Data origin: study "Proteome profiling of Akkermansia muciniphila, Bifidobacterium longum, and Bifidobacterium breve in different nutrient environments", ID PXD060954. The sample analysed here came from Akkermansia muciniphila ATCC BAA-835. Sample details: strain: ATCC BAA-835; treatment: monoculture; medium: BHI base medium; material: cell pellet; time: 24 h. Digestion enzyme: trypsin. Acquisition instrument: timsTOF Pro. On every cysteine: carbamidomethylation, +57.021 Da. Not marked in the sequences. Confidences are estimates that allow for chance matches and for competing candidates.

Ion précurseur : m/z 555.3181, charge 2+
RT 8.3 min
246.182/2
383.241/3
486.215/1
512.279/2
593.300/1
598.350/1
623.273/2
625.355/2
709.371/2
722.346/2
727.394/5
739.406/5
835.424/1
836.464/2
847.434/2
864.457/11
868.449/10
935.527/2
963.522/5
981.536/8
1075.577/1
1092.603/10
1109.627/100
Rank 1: KLENLEHVK (0.99)
Formula: C49H84N14O15
Calculated monoisotopic mass: 1108.6241 Da
Share of listed intensity explained: 89%
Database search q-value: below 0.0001
Peaks accounted for: 246.182 -> y2 | 383.241 -> y3 | 486.215 -> internal-ENLE | 512.279 -> y4 | 598.350 -> b5 | 625.355 -> y5 | 727.394 -> b6 | 739.406 -> y6 | 836.464 -> a7 | 847.434 -> b7-NH3 | 864.457 -> b7 | 868.449 -> y7 | 935.527 -> a8 | 963.522 -> b8 | 981.536 -> y8 | 1109.627 -> precursor